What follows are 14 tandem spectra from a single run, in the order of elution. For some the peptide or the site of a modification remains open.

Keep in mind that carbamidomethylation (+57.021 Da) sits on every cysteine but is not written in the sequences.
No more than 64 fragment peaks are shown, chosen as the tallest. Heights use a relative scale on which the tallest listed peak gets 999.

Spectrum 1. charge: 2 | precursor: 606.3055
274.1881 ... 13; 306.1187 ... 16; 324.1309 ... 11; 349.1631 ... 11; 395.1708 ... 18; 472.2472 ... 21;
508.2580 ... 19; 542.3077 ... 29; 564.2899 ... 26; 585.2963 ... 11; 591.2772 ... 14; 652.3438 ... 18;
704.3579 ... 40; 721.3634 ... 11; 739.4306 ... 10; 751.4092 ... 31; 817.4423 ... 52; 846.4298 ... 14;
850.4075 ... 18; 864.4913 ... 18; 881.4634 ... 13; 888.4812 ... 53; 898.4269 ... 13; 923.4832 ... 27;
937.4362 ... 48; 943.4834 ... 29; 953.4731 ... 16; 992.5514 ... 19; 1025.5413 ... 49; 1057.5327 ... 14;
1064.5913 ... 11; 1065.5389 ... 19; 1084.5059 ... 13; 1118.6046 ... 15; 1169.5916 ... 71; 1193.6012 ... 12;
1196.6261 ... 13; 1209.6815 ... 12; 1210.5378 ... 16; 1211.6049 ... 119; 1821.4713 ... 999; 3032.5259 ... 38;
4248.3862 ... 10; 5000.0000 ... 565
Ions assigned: 274.1881 = y2 +VR, 591.2772 = y5 +DSD, 704.3579 = y6 +I, 817.4423 = y7 +L, 888.4812 = y8 +A, 1025.5413 = y9 +H, 324.1309 = b3 +GEH, 395.1708 = b4 +A, 508.2580 = b5 +L, 306.1187 = b3-H2O, 1211.6049 = p
Likeliest peptide: GEHALIDSDVR (prob. 90%)
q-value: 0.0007
Order not shown by the fragments: G1-E2, D7-D9, V10-R11

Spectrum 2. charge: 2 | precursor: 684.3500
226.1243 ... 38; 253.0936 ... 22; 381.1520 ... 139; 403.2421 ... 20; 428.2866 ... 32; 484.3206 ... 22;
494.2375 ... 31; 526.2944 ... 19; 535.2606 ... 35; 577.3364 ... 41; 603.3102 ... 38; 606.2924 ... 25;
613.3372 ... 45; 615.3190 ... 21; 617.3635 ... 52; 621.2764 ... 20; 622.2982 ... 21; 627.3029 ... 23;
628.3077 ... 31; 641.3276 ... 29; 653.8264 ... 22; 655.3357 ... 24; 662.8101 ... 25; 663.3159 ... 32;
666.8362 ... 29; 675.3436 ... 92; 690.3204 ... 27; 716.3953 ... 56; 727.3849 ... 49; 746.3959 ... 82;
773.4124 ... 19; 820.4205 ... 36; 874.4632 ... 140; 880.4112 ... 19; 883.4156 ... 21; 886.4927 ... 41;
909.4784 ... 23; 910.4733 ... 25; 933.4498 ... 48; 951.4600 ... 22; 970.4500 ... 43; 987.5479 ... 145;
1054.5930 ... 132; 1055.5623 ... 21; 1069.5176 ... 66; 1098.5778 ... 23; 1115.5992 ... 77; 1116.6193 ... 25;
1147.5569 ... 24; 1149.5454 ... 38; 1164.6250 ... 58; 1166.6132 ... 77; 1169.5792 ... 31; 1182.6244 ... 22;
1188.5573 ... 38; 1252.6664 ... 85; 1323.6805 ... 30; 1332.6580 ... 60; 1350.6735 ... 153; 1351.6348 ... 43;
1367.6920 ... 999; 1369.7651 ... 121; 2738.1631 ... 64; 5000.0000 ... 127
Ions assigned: 617.3635 = y5, 874.4632 = y7 +QE, 987.5479 = y8 +I, 1115.5992 = y9 +Q, 1252.6664 = y10 +H, 253.0936 = b2 +DH, 381.1520 = b3 +Q, 494.2375 = b4 +I, 622.2982 = b5 +Q, 951.4600 = b8 +ESI, 1098.5778 = y9-NH3, 933.4498 = b8-H2O, 675.3436 = p-H2O++, 1367.6920 = p
Likeliest peptide: DHQIQESIIER (prob. 99%)
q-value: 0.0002
Order not shown by the fragments: S7-I8, I9-R11

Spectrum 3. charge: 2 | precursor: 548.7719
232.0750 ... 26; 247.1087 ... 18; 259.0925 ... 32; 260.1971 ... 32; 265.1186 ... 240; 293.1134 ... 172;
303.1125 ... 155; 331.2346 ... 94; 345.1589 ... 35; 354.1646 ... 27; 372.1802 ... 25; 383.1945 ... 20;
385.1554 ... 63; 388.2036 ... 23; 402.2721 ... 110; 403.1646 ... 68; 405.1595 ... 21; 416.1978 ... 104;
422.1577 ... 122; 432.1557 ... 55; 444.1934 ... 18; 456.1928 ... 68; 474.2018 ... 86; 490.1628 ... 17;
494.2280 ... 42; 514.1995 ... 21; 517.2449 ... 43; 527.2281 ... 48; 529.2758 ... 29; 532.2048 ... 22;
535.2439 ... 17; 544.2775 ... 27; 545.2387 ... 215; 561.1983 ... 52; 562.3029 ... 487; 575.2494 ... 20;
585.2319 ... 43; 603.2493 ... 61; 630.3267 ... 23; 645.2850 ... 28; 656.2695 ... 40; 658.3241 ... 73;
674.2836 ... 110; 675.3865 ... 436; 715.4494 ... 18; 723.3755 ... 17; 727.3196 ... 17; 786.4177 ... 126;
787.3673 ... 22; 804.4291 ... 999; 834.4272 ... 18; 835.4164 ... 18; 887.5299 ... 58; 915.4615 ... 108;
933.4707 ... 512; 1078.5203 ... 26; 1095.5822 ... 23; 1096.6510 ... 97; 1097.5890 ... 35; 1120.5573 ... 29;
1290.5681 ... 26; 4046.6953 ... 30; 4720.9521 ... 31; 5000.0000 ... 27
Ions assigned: 260.1971 = y2 +IK, 331.2346 = y3 +A, 402.2721 = y4 +A, 562.3029 = y5 +C, 675.3865 = y6 +I, 804.4291 = y7 +E, 933.4707 = y8 +E, 293.1134 = b2 +YE, 422.1577 = b3 +E, 535.2439 = b4 +I, 786.4177 = y7-H2O, 915.4615 = y8-H2O, 265.1186 = a2, 232.0750 = CA internal, 259.0925 = EE internal, 303.1125 = CAA internal, 345.1589 = ICA internal, 354.1646 = EEI-H2O internal, 372.1802 = EEI internal, 385.1554 = EIC-H2O internal, 403.1646 = EIC internal, 416.1978 = ICAA internal, 474.2018 = EICA internal, 532.2048 = EEIC internal
Likeliest peptide: YEEICAAIK (prob. 99%)
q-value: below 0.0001
Protein match: Glyceraldehyde-3-phosphate dehydrogenase (EDS130_LOCUS35427, A0A815K348)
Order not shown by the fragments: I8-K9

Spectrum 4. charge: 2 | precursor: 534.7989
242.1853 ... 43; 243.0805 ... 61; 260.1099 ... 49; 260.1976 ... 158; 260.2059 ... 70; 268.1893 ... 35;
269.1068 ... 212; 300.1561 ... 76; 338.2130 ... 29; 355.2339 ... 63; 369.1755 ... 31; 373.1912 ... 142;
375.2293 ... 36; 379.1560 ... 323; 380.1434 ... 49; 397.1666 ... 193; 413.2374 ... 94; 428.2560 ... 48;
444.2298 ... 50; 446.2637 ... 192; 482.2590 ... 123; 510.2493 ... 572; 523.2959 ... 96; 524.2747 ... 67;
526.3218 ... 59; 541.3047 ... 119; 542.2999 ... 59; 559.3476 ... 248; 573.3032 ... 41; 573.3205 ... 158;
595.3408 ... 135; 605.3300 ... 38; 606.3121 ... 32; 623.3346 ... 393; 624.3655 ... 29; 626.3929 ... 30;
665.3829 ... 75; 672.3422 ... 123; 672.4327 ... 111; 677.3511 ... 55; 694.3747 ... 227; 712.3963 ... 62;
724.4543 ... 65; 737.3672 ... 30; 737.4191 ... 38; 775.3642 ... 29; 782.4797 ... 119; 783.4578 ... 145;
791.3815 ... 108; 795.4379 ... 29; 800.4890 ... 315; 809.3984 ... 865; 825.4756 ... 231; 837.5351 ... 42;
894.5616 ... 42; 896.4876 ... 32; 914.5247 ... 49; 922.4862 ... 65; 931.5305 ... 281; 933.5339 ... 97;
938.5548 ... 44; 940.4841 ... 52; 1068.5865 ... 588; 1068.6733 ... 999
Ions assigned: 260.1976 = y2 +LK, 375.2293 = y3 +D, 446.2637 = y4 +A, 559.3476 = y5 +L, 672.4327 = y6 +L, 800.4890 = y7 +Q, 931.5305 = y8 +M, 269.1068 = b2 +HM, 397.1666 = b3 +Q, 510.2493 = b4 +L, 623.3346 = b5 +L, 694.3747 = b6 +A, 809.3984 = b7 +D, 922.4862 = b8 +L, 242.1853 = y2-H2O, 428.2560 = y4-H2O, 782.4797 = y7-H2O, 783.4578 = y7-NH3, 379.1560 = b3-H2O, 380.1434 = b3-NH3, 605.3300 = b5-H2O, 606.3121 = b5-NH3, 677.3511 = b6-NH3, 791.3815 = b7-H2O, 369.1755 = a3, 482.2590 = a4, 595.3408 = a5, 1068.5865 = p, 300.1561 = LAD internal, 355.2339 = QLL internal, 373.1912 = MQL internal, 413.2374 = LLAD internal
Likeliest peptide: HMQLLADLK (prob. 99%)
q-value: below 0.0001
Order not shown by the fragments: none

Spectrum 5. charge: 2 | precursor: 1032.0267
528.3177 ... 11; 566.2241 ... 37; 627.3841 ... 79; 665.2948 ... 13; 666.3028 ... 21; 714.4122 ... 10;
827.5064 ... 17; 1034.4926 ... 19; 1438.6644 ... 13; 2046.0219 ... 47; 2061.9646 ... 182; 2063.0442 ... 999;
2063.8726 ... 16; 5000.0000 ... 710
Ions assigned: 566.2241 = y5, 665.2948 = y6 +V, 528.3177 = b5, 627.3841 = b6 +V, 714.4122 = b7 +S, 827.5064 = b8 +L, 2063.0442 = p
Likeliest peptide: QTGKLVSLSEQNLVDCSGK (prob. 90%)
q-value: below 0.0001
Order not shown by the fragments: Q1-L5, S9-L13, D15-K19

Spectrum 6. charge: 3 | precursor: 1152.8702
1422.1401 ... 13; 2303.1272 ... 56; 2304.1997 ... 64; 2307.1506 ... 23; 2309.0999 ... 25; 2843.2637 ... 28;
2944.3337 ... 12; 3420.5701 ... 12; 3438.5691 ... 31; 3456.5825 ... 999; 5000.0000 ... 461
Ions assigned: 2843.2637 = y26, 1422.1401 = y26++, 2944.3337 = y27 +T, 3456.5825 = p
Likeliest peptide: DQGIVTPVKDQGQCGSCWAFSSTGALEGHHAR (prob. 60%); alternatively anything else (prob. 40%)

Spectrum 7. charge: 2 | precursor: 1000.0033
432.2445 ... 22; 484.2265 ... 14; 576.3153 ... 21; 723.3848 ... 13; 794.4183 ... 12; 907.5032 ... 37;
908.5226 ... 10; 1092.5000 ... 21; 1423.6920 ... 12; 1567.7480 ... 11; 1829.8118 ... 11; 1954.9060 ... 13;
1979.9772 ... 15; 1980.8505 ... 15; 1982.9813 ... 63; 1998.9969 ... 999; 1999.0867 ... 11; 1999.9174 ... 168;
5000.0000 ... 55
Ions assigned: 432.2445 = y4, 1092.5000 = y10, 1423.6920 = y13 +FAI, 576.3153 = b5, 723.3848 = b6 +F, 794.4183 = b7 +A, 907.5032 = b8 +I, 1567.7480 = b14, 1998.9969 = p
Likeliest peptide: KFSNVFAIGDCTNLPTSK (prob. 90%)
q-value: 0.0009
Order not shown by the fragments: K1-V5, G9-L14, P15-K18

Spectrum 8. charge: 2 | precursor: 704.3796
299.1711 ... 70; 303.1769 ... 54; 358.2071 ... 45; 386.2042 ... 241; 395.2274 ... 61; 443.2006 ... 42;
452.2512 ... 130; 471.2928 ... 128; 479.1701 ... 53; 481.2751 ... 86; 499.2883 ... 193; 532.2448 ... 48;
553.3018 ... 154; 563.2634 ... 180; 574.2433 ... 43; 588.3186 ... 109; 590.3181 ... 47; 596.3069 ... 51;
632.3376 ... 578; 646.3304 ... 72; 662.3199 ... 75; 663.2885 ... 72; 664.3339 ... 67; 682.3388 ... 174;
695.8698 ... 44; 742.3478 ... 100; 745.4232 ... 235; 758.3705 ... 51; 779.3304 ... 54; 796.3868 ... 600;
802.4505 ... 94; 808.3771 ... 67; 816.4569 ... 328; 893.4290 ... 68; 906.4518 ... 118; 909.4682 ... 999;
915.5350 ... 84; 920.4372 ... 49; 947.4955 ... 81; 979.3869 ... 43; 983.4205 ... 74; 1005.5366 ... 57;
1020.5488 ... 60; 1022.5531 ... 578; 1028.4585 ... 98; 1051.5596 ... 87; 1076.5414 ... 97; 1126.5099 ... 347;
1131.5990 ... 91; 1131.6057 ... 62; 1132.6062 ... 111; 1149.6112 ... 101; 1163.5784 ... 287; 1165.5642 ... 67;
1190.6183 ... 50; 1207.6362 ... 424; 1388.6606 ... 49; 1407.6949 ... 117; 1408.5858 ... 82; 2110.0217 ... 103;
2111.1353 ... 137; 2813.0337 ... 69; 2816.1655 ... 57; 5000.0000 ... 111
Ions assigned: 395.2274 = y3 +FTK, 452.2512 = y4 +G, 553.3018 = y5 +T, 682.3388 = y6 +E, 796.3868 = y7 +N, 909.4682 = y8 +I, 1022.5531 = y9 +I, 1207.6362 = y11 +GQ, 386.2042 = b4, 499.2883 = b5 +I, 664.3339 = y6-H2O, 1005.5366 = y9-NH3, 1132.6062 = y10-H2O, 1190.6183 = y11-NH3, 481.2751 = b5-H2O, 358.2071 = a4, 471.2928 = a5, 695.8698 = p-NH3++, 299.1711 = LGQ internal
Likeliest peptide: SLGQIINETGFTK (prob. 99%)
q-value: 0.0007
Protein match: Mitochondrial carrier protein (BJG266_LOCUS12675, A0A814CL65)
Order not shown by the fragments: S1-L2, G3-Q4, F11-K13

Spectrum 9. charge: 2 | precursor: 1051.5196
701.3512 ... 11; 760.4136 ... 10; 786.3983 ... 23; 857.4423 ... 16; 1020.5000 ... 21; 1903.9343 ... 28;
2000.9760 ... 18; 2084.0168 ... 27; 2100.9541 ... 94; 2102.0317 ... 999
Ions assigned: 786.3983 = y7, 857.4423 = y8 +A, 1020.5000 = y9 +Y, 1903.9343 = y16, 2000.9760 = y17 +P, 701.3512 = b6, 2102.0317 = p
Likeliest peptide: TPPLYEMHIYAPDEVQAK (prob. 90%)
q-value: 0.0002
Order not shown by the fragments: P3-E6, M7-I9, P12-K18

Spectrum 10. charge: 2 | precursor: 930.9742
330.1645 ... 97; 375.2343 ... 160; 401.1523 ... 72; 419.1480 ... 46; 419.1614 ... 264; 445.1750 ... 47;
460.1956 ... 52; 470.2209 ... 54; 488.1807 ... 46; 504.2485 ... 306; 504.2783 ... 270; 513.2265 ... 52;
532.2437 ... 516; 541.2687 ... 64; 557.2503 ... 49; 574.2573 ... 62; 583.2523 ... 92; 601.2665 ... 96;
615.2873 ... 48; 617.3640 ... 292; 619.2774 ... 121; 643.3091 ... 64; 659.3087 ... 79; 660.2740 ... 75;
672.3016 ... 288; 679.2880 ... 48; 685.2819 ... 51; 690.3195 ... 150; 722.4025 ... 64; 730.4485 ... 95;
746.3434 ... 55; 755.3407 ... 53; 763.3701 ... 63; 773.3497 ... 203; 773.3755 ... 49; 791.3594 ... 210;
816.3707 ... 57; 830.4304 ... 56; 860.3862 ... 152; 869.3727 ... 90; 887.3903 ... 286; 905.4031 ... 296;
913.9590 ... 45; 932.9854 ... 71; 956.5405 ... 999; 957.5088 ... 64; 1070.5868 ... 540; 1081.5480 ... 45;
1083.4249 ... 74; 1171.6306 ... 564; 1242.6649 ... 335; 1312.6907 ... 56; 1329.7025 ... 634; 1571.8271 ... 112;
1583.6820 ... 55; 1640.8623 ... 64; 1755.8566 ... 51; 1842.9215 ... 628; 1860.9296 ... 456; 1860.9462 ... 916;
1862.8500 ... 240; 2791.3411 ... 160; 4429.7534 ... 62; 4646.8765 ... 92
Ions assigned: 956.5405 = y8, 1070.5868 = y9 +N, 1171.6306 = y10 +T, 1242.6649 = y11 +A, 1329.7025 = y12 +S, 1571.8271 = y14 +EL, 419.1614 = b4, 532.2437 = b5 +L, 619.2774 = b6 +S, 690.3195 = b7 +A, 791.3594 = b8 +T, 905.4031 = b9 +N, 1640.8623 = y15-H2O, 401.1523 = b4-H2O, 601.2665 = b6-H2O, 672.3016 = b7-H2O, 773.3497 = b8-H2O, 887.3903 = b9-H2O, 504.2485 = a5, 763.3701 = a8, 1860.9296 = p, 330.1645 = SEL internal
Likeliest peptide: MASELSATNPDLIETLR (prob. 90%)
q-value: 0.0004
Order not shown by the fragments: M1-S3, P10-R17

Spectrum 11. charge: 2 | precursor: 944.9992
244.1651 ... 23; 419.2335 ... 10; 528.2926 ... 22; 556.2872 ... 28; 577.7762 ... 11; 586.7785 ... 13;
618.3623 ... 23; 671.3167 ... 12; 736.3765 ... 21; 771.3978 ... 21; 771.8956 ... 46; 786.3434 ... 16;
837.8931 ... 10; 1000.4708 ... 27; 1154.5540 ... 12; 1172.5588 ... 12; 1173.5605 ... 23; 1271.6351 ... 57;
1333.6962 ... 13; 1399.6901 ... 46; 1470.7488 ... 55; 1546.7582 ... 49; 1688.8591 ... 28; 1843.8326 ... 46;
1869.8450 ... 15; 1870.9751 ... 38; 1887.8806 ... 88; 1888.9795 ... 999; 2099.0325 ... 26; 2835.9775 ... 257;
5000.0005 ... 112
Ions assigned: 244.1651 = y2 +PK, 618.3623 = y5 +QFV, 1333.6962 = y12, 1470.7488 = y13 +H, 771.3978 = y14++ +A, 1688.8591 = y15 +F, 419.2335 = b4, 556.2872 = b5 +H, 671.3167 = b6 +D, 786.3434 = b7 +D, 1000.4708 = b9 +TI, 1172.5588 = b11 +TA, 586.7785 = b11++, 1271.6351 = b12 +V, 1399.6901 = b13 +Q, 1546.7582 = b14 +F, 1154.5540 = b11-H2O, 577.7762 = b11-H2O++, 528.2926 = a5, 1888.9795 = p
Likeliest peptide: SLFAHDDTITAVQFVPK (prob. 99%)
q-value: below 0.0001
Order not shown by the fragments: S1-L2, T8-I9, T10-A11, P16-K17

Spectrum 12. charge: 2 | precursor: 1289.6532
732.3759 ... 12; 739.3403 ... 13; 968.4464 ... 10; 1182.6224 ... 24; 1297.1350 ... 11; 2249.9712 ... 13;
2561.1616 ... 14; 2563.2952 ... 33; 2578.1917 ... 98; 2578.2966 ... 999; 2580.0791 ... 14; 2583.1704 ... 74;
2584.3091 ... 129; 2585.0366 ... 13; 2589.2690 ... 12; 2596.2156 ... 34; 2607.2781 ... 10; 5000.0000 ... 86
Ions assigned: 1182.6224 = y11, 968.4464 = b9, 2578.2966 = p
Likeliest peptide: HGLEVTEMAVSELPGNPNAVWTVK (prob. 60%); alternatively anything else (prob. 40%)

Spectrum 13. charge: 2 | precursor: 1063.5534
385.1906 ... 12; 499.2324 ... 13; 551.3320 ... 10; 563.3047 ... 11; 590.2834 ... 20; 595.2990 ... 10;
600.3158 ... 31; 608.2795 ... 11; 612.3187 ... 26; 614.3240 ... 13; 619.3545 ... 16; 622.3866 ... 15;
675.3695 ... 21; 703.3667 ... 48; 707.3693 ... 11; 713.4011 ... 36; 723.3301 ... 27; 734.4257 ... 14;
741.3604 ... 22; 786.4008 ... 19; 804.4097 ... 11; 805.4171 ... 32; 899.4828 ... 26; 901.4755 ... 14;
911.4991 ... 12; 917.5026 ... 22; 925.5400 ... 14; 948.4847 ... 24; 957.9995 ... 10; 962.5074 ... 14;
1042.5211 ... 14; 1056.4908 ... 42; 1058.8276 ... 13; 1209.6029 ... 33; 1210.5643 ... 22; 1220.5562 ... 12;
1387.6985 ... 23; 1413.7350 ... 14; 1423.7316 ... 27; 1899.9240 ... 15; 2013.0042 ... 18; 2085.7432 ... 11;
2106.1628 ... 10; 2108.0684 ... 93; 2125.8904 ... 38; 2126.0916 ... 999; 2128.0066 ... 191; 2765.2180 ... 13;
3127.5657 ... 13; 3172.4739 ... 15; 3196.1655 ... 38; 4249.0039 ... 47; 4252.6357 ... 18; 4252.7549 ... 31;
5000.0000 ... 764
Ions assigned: 619.3545 = y5, 948.4847 = y9, 1209.6029 = y11 +FN, 1423.7316 = y13 +TL, 2013.0042 = y18, 590.2834 = b5, 703.3667 = b6 +L, 804.4097 = b7 +T, 917.5026 = b8 +L, 786.4008 = b7-H2O, 899.4828 = b8-H2O, 675.3695 = a6, 2126.0916 = p
Likeliest peptide: LPESYLTLFNGTNGPFTVR (prob. 90%)
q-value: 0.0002
Order not shown by the fragments: P2-Y5, F9-N10, G11-G14, P15-R19

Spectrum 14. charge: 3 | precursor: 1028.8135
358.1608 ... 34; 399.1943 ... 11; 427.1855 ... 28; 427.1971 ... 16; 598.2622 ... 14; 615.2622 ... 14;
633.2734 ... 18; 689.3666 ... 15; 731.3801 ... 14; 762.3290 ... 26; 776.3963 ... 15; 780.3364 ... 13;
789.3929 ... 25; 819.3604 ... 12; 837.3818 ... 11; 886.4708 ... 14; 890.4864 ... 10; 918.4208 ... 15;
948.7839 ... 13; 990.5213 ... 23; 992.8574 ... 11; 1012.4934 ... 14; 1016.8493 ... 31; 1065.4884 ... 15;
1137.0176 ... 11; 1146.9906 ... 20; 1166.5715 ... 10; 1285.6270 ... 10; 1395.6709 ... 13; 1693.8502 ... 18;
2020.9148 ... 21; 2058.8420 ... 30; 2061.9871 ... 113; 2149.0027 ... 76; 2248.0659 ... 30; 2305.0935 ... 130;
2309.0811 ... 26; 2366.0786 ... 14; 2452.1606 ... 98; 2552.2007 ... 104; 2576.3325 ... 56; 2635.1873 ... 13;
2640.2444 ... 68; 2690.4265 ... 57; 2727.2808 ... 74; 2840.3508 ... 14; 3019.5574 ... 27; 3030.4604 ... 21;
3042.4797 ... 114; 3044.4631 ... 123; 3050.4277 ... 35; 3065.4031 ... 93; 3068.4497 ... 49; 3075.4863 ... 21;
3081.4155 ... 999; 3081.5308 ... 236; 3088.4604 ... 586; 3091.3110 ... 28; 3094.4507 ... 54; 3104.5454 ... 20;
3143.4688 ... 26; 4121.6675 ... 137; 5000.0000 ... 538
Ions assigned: 689.3666 = y5, 776.3963 = y6 +S, 990.5213 = y8 +TI, 2020.9148 = y16, 2149.0027 = y17 +Q, 2248.0659 = y18 +V, 2305.0935 = y19 +G, 2452.1606 = y20 +F, 2640.2444 = y22 +ST, 2727.2808 = y23 +S, 2840.3508 = y24 +L, 358.1608 = b3 +EDL, 633.2734 = b6 +SST, 780.3364 = b7 +F, 427.1855 = b4-H2O, 615.2622 = b6-H2O, 762.3290 = b7-H2O, 819.3604 = b8-H2O, 918.4208 = b9-H2O, 837.3818 = b15-H2O++
Likeliest peptide: EDLSSTFGVQTFHIECNETISWIQDK (prob. 90%)
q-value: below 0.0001
Order not shown by the fragments: E1-D2, S5-T6, T11-E18, T19-I20, W22-K26

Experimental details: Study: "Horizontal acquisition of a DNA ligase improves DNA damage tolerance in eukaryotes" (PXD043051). This one is from Adineta vaga. Experimental condition: material: whole animal soluble protein extract. The proteins underwent trypsin digestion. Instrument: timsTOF Pro.